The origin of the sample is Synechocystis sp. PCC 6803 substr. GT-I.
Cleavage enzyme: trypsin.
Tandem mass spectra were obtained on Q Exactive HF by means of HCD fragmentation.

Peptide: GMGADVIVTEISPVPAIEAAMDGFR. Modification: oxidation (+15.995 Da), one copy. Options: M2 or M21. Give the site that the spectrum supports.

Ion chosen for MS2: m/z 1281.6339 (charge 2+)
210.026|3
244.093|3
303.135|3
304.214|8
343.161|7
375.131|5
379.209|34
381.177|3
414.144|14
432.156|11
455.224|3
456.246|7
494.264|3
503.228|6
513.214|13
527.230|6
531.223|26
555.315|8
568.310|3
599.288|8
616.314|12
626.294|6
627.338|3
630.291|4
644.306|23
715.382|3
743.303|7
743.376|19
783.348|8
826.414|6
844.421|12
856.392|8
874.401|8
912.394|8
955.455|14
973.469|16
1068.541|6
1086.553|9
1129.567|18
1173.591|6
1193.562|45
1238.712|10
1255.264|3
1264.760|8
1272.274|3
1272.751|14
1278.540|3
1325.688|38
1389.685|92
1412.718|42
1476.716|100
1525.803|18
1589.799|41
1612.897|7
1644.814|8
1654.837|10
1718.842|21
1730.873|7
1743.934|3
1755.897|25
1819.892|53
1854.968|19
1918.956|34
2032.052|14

Compatible with y13 at 1389.685, y14 at 1476.716 and y17 at 1819.892: M21. Not compatible: M2. The modification is located at M21, i.e. GMGADVIVTEISPVPAIEAAM(ox)DGFR.

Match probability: 99%
Peak assignments: internal GAD (244.093), internal GADV (343.161), internal MGAD (375.131), y3 (379.209), b5-H2O (414.144), b5 (432.156), a6 (503.228), b6-H2O (513.214), b6 (531.223), a7 (616.314), b7-H2O (626.294), b7 (644.306), a8 (715.382), b8 (743.376), y7 (783.348), b9-H2O (826.414), b9 (844.421), y8 (912.394), b10-H2O (955.455), b10 (973.469), b11-H2O (1068.541), b11 (1086.553), y11-CH4SO (1129.567), b12 (1173.591), y11 (1193.562), y13-CH4SO (1325.688), y13 (1389.685), y14-CH4SO (1412.718), y14 (1476.716), y15-CH4SO (1525.803), y15 (1589.799), y16-CH4SO (1654.837), y16 (1718.842), y17-CH4SO (1755.897), y17 (1819.892), y18-CH4SO (1854.968), y18 (1918.956), y19 (2032.052)